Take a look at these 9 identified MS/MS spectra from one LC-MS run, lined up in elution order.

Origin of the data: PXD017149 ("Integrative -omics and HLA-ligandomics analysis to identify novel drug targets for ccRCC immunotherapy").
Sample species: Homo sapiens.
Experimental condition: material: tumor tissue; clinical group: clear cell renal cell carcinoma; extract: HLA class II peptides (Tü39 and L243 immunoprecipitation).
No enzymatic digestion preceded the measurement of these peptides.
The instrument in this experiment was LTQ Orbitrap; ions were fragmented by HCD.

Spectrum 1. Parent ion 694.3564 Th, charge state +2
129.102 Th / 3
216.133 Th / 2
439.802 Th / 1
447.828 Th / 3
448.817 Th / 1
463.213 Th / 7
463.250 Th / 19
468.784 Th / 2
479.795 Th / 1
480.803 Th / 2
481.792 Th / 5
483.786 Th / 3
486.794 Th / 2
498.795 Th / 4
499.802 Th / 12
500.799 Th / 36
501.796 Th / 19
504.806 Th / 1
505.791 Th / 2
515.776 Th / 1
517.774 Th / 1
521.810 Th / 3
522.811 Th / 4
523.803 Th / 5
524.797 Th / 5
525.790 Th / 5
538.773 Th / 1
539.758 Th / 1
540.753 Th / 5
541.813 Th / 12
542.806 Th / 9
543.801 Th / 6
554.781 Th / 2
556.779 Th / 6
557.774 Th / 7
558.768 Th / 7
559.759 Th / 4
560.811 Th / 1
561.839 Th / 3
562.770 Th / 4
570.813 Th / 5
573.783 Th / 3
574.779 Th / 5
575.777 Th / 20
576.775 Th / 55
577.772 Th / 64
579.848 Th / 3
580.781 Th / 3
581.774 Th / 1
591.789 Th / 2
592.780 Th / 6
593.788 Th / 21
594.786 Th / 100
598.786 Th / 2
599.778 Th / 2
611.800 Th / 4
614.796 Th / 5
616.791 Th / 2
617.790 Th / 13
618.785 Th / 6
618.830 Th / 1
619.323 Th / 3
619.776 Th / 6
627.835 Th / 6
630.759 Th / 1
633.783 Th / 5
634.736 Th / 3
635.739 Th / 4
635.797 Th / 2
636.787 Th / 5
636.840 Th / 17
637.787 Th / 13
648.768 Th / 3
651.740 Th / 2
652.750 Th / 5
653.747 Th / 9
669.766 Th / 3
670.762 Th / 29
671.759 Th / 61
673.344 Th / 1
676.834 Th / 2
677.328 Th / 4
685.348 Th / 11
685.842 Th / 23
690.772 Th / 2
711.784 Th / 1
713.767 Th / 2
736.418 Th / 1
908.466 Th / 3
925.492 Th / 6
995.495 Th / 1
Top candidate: VRRGNVAGDSKND
Confidence: high
Calculated mass: 1386.6964 Da
Ion assignments:
y4 463.213
b9 2+ 463.250
b11 2+ 570.813
b12-H2O 2+ 618.830
b12-NH3 2+ 619.323
b12 2+ 627.835
prec-H2O 2+ 685.348
prec-NH3 2+ 685.842
b7-NH3 736.418
b9-NH3 908.466
b9 925.492
b10-NH3 995.495

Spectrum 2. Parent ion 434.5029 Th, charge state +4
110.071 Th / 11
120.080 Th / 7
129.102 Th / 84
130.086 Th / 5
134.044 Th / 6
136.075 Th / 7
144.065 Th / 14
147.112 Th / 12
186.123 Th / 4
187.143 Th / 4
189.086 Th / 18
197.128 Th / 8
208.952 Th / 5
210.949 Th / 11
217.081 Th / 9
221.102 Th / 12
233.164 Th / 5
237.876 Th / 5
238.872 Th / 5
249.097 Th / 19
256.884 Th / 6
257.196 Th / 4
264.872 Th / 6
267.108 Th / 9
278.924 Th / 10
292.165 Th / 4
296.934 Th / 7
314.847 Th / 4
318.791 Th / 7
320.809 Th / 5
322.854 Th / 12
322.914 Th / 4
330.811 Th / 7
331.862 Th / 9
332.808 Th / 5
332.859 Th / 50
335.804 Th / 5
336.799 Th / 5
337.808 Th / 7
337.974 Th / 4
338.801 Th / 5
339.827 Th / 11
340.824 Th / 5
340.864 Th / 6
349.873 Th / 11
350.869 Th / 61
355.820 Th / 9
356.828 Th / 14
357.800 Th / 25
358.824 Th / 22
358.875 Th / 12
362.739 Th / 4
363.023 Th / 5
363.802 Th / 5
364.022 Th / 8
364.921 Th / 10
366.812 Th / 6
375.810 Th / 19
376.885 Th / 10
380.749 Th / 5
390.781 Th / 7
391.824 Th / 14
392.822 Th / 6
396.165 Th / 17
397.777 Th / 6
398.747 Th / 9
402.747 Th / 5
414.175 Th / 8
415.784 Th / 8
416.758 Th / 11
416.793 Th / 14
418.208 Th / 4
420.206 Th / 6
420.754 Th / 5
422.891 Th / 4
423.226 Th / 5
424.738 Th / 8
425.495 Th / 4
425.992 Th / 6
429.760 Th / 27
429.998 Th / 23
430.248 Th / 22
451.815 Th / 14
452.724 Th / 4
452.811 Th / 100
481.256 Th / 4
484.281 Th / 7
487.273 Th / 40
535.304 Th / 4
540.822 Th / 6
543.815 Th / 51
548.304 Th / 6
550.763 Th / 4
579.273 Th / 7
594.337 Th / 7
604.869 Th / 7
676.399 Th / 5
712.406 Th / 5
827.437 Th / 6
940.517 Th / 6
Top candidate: EHFIKLYKKKTGKD
Confidence: high
Calculated mass: 1733.9828 Da
Ion assignments:
imm. H 110.071
imm. F 120.080
y1 134.044
imm. Y 136.075
b2-H2O 249.097
b2 267.108
b3-H2O 396.165
y7 2+ 402.747
b3 414.175
y4 420.206
prec-H2O 4+ 429.998
prec-NH3 4+ 430.248
y8 2+ 484.281
y9 2+ 540.822
y5 548.304
y10 2+ 604.869
y6 676.399

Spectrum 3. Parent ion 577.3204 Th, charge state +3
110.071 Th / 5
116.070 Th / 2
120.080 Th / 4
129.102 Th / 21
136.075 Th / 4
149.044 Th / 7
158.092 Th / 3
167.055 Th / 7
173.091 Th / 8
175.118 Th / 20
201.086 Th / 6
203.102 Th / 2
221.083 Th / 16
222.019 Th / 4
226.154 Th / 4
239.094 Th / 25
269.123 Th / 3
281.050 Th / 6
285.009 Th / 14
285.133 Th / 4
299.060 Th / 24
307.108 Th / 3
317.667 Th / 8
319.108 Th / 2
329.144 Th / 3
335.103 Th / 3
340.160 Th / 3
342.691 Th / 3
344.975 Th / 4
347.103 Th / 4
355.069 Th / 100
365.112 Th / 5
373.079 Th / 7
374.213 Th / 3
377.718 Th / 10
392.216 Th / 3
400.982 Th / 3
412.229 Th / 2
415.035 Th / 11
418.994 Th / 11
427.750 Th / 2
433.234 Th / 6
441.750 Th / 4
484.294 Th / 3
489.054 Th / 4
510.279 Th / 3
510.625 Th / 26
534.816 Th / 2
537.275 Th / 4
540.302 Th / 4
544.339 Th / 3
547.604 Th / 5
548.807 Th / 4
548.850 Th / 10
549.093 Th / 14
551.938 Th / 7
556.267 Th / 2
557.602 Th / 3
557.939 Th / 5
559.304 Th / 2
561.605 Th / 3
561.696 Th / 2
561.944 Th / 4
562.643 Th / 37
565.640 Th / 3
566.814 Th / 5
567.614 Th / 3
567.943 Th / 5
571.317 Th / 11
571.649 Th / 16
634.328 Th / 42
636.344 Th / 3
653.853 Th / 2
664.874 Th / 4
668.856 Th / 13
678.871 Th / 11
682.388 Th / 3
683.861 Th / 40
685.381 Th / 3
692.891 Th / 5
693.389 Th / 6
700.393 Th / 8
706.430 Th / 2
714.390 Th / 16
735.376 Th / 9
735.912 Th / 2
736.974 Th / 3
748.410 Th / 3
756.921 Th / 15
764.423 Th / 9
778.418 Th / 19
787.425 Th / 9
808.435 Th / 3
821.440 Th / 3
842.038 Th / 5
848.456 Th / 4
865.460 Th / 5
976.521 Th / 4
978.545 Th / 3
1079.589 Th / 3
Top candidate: AEQLRRQLTPYAQR
Confidence: very high
Calculated mass: 1728.9383 Da
Ion assignments:
imm. Y 136.075
y1-NH3 158.092
a2 173.091
y1 175.118
b2 201.086
y5 2+ 317.667
b3 329.144
y3 374.213
b6 2+ 377.718
b7-NH3 2+ 433.234
b7 2+ 441.750
y12 3+ 510.625
y4 537.275
b9-NH3 2+ 540.302
b9 2+ 548.807
y9 2+ 566.814
prec-H2O 3+ 571.317
prec-NH3 3+ 571.649
y5 634.328
y10-NH3 2+ 636.344
b11 2+ 678.871
y11-NH3 2+ 692.891
y11-NH3 2+ iso1 693.389
b12 2+ 714.390
y6 735.376
y12-NH3 2+ 756.921
b13 2+ 778.418
y13-NH3 2+ 821.440
y7 848.456
b7-NH3 865.460
y8 976.521
b8-NH3 978.545
b9-NH3 1079.589

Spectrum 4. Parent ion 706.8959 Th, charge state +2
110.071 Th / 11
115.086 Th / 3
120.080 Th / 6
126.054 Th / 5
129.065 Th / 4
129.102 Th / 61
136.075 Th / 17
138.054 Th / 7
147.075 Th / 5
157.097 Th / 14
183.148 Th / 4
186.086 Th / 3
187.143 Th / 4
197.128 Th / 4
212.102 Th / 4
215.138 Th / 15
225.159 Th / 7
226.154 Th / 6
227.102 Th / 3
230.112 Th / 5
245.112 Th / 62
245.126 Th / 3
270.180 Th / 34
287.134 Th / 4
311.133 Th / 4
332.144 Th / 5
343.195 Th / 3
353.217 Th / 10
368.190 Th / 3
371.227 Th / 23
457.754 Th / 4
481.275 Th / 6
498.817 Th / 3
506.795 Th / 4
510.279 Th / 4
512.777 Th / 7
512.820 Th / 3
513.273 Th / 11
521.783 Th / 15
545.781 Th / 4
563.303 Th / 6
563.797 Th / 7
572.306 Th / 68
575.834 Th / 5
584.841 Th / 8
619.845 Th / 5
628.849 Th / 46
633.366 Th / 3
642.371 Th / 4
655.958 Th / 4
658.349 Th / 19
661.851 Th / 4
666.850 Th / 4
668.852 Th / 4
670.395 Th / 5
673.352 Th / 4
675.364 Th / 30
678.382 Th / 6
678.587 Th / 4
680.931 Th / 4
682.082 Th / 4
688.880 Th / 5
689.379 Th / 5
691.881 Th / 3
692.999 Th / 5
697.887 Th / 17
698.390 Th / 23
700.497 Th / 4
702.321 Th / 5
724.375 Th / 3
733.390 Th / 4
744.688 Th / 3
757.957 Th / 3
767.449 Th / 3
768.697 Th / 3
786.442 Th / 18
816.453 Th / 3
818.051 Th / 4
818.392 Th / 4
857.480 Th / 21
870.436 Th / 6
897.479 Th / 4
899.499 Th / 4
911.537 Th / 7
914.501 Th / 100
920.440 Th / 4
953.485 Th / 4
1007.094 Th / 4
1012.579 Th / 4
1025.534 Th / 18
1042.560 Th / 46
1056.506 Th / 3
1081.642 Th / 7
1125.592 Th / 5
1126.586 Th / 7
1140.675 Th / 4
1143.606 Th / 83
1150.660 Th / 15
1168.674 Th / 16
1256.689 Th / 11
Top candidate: GVITQGAKRIGSPE
Confidence: very high
Calculated mass: 1411.7783 Da
Ion assignments:
int. GA 129.065
a2 129.102
b2 157.097
int. QG 186.086
int. IT-CO 187.143
int. IT-H2O 197.128
int. TQ-H2O 212.102
int. IT 215.138
y2-H2O 227.102
int. TQ 230.112
y2 245.112
b3 270.180
int. TQG 287.134
y3 332.144
int. ITQ 343.195
b4-H2O 353.217
b4 371.227
y9 2+ 457.754
b5-H2O 481.275
y10-H2O 2+ 512.777
b10 2+ 512.820
y10-NH3 2+ 513.273
y10 2+ 521.783
y11-H2O 2+ 563.303
y11-NH3 2+ 563.797
y11 2+ 572.306
b12-H2O 2+ 575.834
b12 2+ 584.841
y12-H2O 2+ 619.845
y12 2+ 628.849
b13 2+ 633.366
y6 658.349
y13 2+ 678.382
prec-H2O 2+ 697.887
prec-H2O 2+ iso1 698.390
y7 786.442
y8 857.480
y9-NH3 897.479
b9 911.537
y9 914.501
y10-NH3 1025.534
y10 1042.560
b11 1081.642
y11-H2O 1125.592
y11-NH3 1126.586
a12 1140.675
y11 1143.606
b12-H2O 1150.660
b12 1168.674
y12 1256.689

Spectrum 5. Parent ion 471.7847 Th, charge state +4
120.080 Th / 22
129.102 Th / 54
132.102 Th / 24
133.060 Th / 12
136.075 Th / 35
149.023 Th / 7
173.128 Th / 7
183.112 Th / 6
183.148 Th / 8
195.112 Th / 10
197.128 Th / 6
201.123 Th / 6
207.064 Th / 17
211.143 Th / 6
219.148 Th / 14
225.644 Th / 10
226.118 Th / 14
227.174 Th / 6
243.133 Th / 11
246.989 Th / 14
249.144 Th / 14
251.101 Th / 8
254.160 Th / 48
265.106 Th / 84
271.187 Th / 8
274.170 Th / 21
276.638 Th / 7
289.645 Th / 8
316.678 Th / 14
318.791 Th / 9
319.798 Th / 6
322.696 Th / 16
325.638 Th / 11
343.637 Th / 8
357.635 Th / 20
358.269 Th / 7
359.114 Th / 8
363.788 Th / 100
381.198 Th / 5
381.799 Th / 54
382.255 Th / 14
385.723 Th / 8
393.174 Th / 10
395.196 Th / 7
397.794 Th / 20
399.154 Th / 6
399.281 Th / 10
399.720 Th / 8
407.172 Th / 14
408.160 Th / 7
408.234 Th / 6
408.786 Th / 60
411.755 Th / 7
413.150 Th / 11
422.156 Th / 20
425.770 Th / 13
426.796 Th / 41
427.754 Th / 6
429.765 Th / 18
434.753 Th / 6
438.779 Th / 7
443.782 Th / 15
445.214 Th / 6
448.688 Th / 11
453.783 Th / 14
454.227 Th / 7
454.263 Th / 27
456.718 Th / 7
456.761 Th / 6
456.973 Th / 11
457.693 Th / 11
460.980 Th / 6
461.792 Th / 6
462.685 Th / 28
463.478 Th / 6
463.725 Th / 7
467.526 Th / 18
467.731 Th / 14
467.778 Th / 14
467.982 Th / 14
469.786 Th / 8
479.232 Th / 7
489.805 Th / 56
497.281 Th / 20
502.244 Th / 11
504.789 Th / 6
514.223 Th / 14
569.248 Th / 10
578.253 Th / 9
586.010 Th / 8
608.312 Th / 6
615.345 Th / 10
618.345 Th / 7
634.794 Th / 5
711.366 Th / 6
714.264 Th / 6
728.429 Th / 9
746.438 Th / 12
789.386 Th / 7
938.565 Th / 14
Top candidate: KSKEQLTPLIKKAGTEL
Confidence: high
Calculated mass: 1883.1092 Da
Ion assignments:
y1 132.102
y2-H2O 243.133
b7-NH3 2+ 399.720
b7 2+ 408.234
b8 2+ 456.761
prec-NH3 4+ 467.526
prec-NH3 4+ iso1 467.778
b9-NH3 2+ 504.789
y16 3+ 586.010
y6 618.345
y7-H2O 728.429
y7 746.438

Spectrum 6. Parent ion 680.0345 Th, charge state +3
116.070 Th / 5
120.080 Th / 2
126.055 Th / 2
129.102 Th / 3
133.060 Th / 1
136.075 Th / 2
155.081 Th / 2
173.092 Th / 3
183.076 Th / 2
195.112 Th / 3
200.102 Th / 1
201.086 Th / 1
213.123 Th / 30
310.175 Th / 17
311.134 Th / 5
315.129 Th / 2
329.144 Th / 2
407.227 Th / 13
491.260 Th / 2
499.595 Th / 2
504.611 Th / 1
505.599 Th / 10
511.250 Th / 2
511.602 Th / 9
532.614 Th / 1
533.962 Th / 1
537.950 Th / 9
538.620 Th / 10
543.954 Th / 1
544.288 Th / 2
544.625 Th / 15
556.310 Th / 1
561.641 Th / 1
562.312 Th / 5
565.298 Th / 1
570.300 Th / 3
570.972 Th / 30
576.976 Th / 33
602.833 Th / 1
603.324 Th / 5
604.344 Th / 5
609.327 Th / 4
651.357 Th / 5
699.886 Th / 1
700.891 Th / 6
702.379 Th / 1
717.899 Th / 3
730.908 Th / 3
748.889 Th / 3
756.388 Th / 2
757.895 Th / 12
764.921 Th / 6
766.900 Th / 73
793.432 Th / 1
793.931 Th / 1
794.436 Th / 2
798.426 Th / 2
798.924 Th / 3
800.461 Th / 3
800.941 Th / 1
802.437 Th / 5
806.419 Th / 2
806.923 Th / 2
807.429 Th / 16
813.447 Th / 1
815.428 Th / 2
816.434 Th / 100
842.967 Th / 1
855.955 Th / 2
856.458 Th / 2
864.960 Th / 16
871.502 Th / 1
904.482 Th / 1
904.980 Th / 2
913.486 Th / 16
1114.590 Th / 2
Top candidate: EAQVKIWRRSYDVPPPP
Confidence: very high
Calculated mass: 2037.0796 Da
Ion assignments:
y1 116.070
imm. Y 136.075
a2 173.092
b2-H2O 183.076
y2-H2O 195.112
int. AQ 200.102
b2 201.086
y2 213.123
y3 310.175
b3-H2O 311.134
b3 329.144
y4 407.227
b5 556.310
b12-H2O 2+ 757.895
b12 2+ 766.900
b13-H2O 2+ 807.429
b13 2+ 816.434
b14-H2O 2+ 855.955
b14-H2O 2+ iso1 856.458
b14 2+ 864.960
b15-H2O 2+ 904.482
b15-NH3 2+ 904.980
b15 2+ 913.486

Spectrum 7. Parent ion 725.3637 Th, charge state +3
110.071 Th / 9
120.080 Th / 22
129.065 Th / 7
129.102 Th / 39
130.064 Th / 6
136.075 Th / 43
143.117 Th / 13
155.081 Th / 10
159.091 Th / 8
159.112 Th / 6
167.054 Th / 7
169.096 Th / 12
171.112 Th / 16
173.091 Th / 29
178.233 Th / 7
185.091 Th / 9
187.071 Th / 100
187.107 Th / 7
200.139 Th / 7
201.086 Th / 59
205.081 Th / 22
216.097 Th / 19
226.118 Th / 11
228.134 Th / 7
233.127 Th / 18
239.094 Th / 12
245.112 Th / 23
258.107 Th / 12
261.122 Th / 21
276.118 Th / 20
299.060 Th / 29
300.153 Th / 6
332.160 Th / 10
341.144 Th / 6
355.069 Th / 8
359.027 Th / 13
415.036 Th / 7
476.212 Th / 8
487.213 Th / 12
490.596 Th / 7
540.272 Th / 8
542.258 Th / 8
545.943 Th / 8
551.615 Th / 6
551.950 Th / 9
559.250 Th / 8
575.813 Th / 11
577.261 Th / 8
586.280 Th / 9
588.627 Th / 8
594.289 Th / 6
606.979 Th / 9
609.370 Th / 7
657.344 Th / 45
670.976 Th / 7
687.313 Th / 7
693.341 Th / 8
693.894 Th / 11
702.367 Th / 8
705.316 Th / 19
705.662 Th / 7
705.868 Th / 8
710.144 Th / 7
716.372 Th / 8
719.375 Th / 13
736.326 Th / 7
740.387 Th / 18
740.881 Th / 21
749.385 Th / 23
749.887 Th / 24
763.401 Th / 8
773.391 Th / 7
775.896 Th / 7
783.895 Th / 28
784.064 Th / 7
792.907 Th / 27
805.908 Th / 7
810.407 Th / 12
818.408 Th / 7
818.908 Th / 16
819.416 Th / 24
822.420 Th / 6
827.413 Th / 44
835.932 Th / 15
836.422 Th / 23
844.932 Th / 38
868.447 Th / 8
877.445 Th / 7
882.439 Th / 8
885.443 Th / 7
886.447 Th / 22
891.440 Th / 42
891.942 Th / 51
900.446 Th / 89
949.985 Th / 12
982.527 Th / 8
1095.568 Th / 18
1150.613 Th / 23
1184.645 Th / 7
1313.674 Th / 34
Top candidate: YPAGSTQPIRIEPSSSQVAEG
Confidence: very high
Calculated mass: 2173.0651 Da
Ion assignments:
int. AG 129.065
imm. Y 136.075
int. VA-CO 143.117
int. PA 169.096
int. VA 171.112
int. AE-CO 173.091
int. PS 185.091
y2-H2O 187.071
int. QV-CO 200.139
int. AE 201.086
y2 205.081
int. SQ 216.097
int. QP 226.118
int. QV 228.134
a2 233.127
y3-H2O 258.107
b2 261.122
y3 276.118
int. VAE 300.153
b3 332.160
b5 476.212
int. PSSSQ 487.213
int. PAGSTQ 542.258
b6-H2O 559.250
b6 577.261
int. PSSSQV 586.280
int. PIRIE 609.370
b12 2+ 657.344
b7-H2O 687.313
b7 705.316
b13 2+ 705.868
b14-H2O 2+ 740.387
b14-NH3 2+ 740.881
b14 2+ 749.385
b14 2+ iso1 749.887
b15-H2O 2+ 783.895
b15 2+ 792.907
b16-H2O 2+ 827.413
b16 2+ 836.422
b17-H2O 2+ 891.440
b17-NH3 2+ 891.942
b17 2+ 900.446
b18 2+ 949.985
b11 1184.645
b12 1313.674

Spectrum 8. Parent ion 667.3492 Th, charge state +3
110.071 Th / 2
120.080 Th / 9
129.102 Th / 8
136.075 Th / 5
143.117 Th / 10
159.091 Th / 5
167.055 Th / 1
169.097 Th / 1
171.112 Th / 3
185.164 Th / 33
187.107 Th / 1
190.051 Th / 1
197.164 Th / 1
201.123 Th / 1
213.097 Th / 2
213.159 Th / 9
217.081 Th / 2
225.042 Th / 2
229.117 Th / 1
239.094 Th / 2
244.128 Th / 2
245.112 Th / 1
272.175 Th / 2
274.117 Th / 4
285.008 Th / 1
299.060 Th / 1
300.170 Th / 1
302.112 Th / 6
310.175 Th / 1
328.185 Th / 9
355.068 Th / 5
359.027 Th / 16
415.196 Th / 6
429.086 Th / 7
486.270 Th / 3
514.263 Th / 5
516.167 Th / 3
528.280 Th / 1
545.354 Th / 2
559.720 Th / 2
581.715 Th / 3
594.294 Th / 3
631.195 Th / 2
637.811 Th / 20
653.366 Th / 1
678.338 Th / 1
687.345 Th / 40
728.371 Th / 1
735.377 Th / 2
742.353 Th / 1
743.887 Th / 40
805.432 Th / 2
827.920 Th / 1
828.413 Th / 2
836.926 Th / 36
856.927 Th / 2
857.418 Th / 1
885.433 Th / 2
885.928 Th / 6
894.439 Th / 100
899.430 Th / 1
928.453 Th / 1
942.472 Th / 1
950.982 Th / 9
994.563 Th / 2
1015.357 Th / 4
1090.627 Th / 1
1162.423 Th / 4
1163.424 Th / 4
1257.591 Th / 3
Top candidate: VIDWLVSNQSVRNRQEG
Confidence: high
Calculated mass: 1999.0235 Da
Ion assignments:
imm. W 159.091
int. VS-H2O 169.097
a2 185.164
int. VS 187.107
int. ID-CO 201.123
b2 213.159
int. ID 229.117
int. WL-CO 272.175
int. DW-CO 274.117
int. WL 300.170
int. DW 302.112
b3-H2O 310.175
b3 328.185
int. IDW 415.196
a4 486.270
b4 514.263
int. IDWL 528.280
y10 2+ 594.294
y11 2+ 637.811
y12-H2O 2+ 678.338
y12 2+ 687.345
y13-NH3 2+ 735.377
y6-NH3 742.353
y13 2+ 743.887
y14-H2O 2+ 827.920
y14-NH3 2+ 828.413
y14 2+ 836.926
y15-H2O 2+ 885.433
y15-NH3 2+ 885.928
y15 2+ 894.439
y8-NH3 928.453
y16-NH3 2+ 942.472
y16 2+ 950.982
y11-NH3 1257.591

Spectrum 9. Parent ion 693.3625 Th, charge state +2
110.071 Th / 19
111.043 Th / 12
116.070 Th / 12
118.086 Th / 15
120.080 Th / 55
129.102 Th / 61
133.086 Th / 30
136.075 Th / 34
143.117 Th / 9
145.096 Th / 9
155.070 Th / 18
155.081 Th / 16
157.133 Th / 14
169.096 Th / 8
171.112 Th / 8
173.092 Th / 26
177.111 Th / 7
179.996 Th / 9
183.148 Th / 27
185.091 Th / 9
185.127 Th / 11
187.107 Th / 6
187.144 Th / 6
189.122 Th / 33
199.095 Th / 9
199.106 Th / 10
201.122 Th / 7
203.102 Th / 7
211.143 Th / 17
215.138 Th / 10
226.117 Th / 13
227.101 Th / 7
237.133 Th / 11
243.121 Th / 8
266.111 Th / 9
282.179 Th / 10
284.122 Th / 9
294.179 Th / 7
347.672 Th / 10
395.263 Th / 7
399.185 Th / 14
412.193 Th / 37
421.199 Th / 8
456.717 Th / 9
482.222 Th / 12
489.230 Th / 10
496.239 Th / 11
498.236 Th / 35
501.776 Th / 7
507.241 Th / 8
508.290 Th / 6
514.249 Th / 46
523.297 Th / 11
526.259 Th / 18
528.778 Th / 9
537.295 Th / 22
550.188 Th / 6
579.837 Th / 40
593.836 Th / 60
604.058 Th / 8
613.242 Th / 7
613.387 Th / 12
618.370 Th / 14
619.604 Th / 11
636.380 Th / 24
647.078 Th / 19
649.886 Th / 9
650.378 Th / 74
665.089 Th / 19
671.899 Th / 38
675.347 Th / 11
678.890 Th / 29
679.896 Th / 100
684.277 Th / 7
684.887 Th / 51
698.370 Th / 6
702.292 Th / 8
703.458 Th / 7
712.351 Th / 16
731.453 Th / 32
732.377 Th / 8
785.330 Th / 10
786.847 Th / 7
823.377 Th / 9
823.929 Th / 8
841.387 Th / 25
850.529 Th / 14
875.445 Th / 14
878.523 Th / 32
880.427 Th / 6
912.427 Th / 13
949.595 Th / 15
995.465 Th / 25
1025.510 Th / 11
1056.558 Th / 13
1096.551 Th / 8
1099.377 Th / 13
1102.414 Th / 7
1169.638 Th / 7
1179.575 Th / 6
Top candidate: LAPITSDPTEATAV
Confidence: high
Calculated mass: 1384.7086 Da
Ion assignments:
y1 118.086
a2 157.133
y2-H2O 171.112
b2 185.127
y2 189.122
b3 282.179
b4 395.263
b7 698.370
b10 1025.510
b11 1096.551
b12-H2O 1179.575